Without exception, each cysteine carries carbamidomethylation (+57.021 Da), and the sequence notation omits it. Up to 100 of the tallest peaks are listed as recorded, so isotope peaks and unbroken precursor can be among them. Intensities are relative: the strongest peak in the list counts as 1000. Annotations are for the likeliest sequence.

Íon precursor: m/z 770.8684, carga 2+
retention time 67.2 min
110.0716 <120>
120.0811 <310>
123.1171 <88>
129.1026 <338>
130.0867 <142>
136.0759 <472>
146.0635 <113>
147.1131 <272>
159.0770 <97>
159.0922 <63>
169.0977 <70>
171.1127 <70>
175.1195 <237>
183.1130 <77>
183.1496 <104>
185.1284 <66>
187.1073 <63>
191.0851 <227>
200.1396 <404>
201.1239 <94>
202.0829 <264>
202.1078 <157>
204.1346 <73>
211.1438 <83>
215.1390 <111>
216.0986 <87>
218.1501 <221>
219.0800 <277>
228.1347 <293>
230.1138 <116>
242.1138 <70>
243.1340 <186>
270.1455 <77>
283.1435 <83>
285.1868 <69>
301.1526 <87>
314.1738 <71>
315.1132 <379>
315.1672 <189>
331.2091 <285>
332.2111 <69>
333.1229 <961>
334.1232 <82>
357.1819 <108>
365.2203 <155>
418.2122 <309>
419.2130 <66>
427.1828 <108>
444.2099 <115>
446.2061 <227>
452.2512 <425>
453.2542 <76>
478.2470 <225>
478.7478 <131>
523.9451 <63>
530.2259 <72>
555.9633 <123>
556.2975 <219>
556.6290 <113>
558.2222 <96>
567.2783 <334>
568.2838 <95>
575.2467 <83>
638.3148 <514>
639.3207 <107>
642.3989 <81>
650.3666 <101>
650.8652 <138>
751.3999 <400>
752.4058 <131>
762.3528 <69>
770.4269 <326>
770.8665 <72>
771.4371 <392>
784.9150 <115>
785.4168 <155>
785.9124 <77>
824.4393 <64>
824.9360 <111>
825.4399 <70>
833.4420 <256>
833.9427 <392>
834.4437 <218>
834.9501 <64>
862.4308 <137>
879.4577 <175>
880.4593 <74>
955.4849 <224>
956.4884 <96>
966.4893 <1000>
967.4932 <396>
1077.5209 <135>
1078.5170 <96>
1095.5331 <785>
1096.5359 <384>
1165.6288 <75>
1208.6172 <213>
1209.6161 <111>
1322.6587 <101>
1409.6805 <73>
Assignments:
- 966.4893: y9
- 333.1229: b3
- 1095.5331: y10
- 638.3148: y6
- 452.2512: y4
- 200.1396: y2-H2O
- 751.3999: y7
- 967.4932: y9 isotope
- 1096.5359: y10 isotope
- 315.1132: b3-H2O
- 129.1026: y1-H2O
- 567.2783: y5
- 120.0811: imm F
- 418.2122: a4
- 228.1347: int(NL)
- 219.0800: b2
- 147.1131: y1
- 202.0829: int(SN)
- 446.2061: b4
- 191.0851: a2
- 218.1501: y2
- 1208.6172: y11
- 315.1672: int(SNL)
- 243.1340: int(LE)
- 879.4577: y8
- 365.2203: y3
- 130.0867: y1-NH3
- 862.4308: y8-NH3
- 1077.5209: y10-H2O
- 752.4058: y7 isotope
- 444.2099: int(SNLE)
- 1209.6161: y11 isotope
- 215.1390: int(LE-CO)
- 639.3207: y6 isotope
- 1322.6587: y12
- 1078.5170: y10-H2O isotope
- 558.2222: b5-NH3
- 568.2838: y5 isotope
- 201.1239: y2-NH3
- 216.0986: int(SQ)
- 575.2467: b5
- 334.1232: b3 isotope
- 453.2542: y4 isotope
- 880.4593: y8 isotope
- 1409.6805: y13
- 770.8665: p^2
- 762.3528: p-NH3^2
- 419.2130: a4 isotope
- 185.1284: int(LA)
Candidate: MSNLESQLADSFAK
Certainty: confident, 99%
Lower-ranked matches: none found
Modifications: none; Chemical formula: C65H105N17O24S; Calculated monoisotopic mass: 1539.7239 Da; Precursor mass error: -1.1 ppm; Share of listed intensity explained: 63%; Cleavages seen: 13 of 13; Measured neutral mass: 1539.722 Da

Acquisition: The biological material was derived from Ectocarpus siliculosus. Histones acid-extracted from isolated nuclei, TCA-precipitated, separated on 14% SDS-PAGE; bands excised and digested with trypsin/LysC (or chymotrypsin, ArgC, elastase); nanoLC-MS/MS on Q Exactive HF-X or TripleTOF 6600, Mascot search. Experimental condition: strain: Ec32; material: histones from isolated nuclei; extract: acid-extracted histones, SDS-PAGE gel band, protease digest. Protein digestion was performed with trypsin. Fragmentation by HCD; spectra measured on Q Exactive HF-X.